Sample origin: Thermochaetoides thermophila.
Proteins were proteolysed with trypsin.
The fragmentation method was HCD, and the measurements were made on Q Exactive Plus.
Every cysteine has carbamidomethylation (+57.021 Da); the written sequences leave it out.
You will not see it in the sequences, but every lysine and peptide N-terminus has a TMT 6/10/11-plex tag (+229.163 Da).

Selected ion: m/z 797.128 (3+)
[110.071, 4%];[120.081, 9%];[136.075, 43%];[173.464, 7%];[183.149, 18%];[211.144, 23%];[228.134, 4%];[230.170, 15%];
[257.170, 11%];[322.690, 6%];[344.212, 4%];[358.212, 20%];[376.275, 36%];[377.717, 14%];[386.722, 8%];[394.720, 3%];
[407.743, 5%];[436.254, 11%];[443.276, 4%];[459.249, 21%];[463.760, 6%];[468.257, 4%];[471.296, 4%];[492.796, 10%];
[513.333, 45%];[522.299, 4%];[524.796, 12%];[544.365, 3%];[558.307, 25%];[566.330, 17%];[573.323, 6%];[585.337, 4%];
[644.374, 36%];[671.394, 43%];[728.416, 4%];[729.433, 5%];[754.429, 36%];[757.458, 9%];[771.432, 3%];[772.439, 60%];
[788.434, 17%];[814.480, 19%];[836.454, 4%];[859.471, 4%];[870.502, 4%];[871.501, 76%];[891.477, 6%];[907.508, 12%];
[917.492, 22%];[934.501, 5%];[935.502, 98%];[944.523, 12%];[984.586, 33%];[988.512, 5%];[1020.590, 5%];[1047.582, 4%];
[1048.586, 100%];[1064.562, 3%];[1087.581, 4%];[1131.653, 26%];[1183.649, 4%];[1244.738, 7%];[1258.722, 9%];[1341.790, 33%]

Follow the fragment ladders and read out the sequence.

The 3+ precursor ion, m/z 797.128, has neutral mass 2388.362 Da.

The y series goes from the C-terminus, and its starting value is water plus a proton (19.018):
y1 376.275: +357.257 = K(+229.16)
y2 513.333: +137.058 = H
y3 644.374: +131.041 = M
y4 757.458: +113.084 = L/I
y5 814.480: +57.022 = G
y6 871.501: +57.021 = G
y7 984.586: +113.085 = L/I
y8 1131.653: +147.067 = F
y9 1244.738: +113.085 = L/I
y10 1341.790: +97.052 = P
Interval from the last y ion to the full peptide (MH+): 1047.58 = an unassigned stretch

b-ion series, N-terminus onward, starting at 1.007 (a proton):
b1 344.212: +343.205 = N with the terminal +229.16
b2 443.276: +99.064 = V
b3 558.307: +115.031 = D
b4 671.394: +113.087 = L/I
b5 772.439: +101.045 = T
b6 935.502: +163.063 = Y
b7 1048.586: +113.084 = L/I
b9 1258.722: +210.136 = a gap that could be L/I + P

Match = NVDITYIPIFLGGLMHK, mass (calc.) = 2388.365 Da. The steps do not tell L from I, so the letters chosen there are not shown by the ladders.

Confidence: almost certain
Peak annotations: 376.275 is y1; 513.333 is y2; 257.170 is y2++; 644.374 is y3; 322.690 is y3++; 757.458 is y4; 814.480 is y5; 407.743 is y5++; 871.501 is y6; 436.254 is y6++; 984.586 is y7; 492.796 is y7++; 1131.653 is y8; 566.330 is y8++; 1244.738 is y9; 1341.790 is y10; 344.212 is b1; 443.276 is b2; 558.307 is b3; 671.394 is b4; 772.439 is b5; 935.502 is b6; 1048.586 is b7; 1258.722 is b9; 754.429 is b5-H2O; 917.492 is b6-H2O; 907.508 is a6; 1020.590 is a7; 183.149 is int. IP-CO; 211.144 is int. IP; 228.134 is int. LGG; 358.212 is int. PIF; 471.296 is int. IPIF; 585.337 is int. PIFLGG; 110.071 is Imm-H; 120.081 is Imm-F; 136.075 is Imm-Y; 230.170 is tag ion